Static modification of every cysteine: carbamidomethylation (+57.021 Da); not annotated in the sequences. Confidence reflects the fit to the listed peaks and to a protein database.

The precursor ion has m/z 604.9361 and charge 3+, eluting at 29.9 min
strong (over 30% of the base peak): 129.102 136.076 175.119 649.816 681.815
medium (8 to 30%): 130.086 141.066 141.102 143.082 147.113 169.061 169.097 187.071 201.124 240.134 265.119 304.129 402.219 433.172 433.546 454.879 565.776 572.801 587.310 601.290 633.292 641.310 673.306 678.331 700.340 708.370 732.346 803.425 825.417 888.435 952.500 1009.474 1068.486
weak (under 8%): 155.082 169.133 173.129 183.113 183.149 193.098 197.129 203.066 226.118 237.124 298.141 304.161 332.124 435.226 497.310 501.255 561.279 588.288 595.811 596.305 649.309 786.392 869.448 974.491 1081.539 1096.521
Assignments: 175.119 y1 | 803.425 y6 | 402.219 y6^2 | 633.292 y10^2 | 681.815 y11^2 | 732.346 y12^2 | 187.071 b2 | 601.290 y10-64^2 | 649.816 y11-64^2 | 673.306 y11-17^2 | 700.340 y12-64^2 | 169.061 b2-18 | 332.124 b3-18 | 433.172 b4-18 | 298.141 internal PAE | 136.076 imm Y
Proposed sequence: EGYTPAEM[Oxidation]DQVMNRR 0.90
Mods: oxidation on M8 | Chemical formula: C73H117N23O27S2 | Calculated monoisotopic mass: 1811.7931 Da | Mass error: -3.6 ppm | Bond coverage: 6 of 14 | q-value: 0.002 | Neutral mass: 1811.786 Da

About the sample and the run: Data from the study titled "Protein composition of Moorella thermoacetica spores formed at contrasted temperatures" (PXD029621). Material from Moorella thermoacetica ATCC 39073 was analysed. The study asks how sporulation temperature affects the structure and protein composition of Moorella thermoacetica spores. Spores were produced at the optimal (55 °C) or low-limit (45 °C) temperature, and total spore protein extracts were compared by label-free shotgun proteomics on three biological replicates per temperature. Recorded for this sample: strain: ATCC 39073; material: spores; treatment: sporulation at 55 °C; medium: meat liver agar; extract: total spore protein extract. The enzyme used for digestion was trypsin. Peptides were fragmented with HCD and the spectra were recorded on Exactive Plus.